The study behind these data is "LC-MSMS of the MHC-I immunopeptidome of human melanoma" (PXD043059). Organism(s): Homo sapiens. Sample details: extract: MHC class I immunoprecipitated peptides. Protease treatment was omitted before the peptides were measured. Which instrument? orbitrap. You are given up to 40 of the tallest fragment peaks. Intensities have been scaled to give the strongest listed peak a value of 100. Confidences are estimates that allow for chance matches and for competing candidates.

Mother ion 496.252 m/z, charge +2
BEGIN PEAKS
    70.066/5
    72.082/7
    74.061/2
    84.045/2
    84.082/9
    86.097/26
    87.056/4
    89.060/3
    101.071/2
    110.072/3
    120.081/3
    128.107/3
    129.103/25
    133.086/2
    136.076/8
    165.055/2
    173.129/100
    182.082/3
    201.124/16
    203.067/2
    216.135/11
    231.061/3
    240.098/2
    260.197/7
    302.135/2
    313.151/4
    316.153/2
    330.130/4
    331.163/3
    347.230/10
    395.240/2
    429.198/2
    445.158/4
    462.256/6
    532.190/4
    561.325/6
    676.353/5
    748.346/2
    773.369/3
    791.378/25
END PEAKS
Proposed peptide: SIDDVDSKL
ID confidence: confident, 99%
PTMs: none; Explained intensity: 76%; Species: Homo sapiens
Peak annotations: imm. V 72.082 | imm. K-NH3 84.082 | imm. L/I 86.097 | a2 173.129 | b2 201.124 | int DS 203.067 | int SK 216.135 | int DD 231.061 | y2 260.197 | int VDS 302.135 | int DSK-H2O 313.151 | b3 316.153 | int DDV 330.130 | int DSK 331.163 | y3 347.230 | int DDVD 445.158 | y4 462.256 | y5 561.325 | y6 676.353 | y7-H2O 773.369 | y7 791.378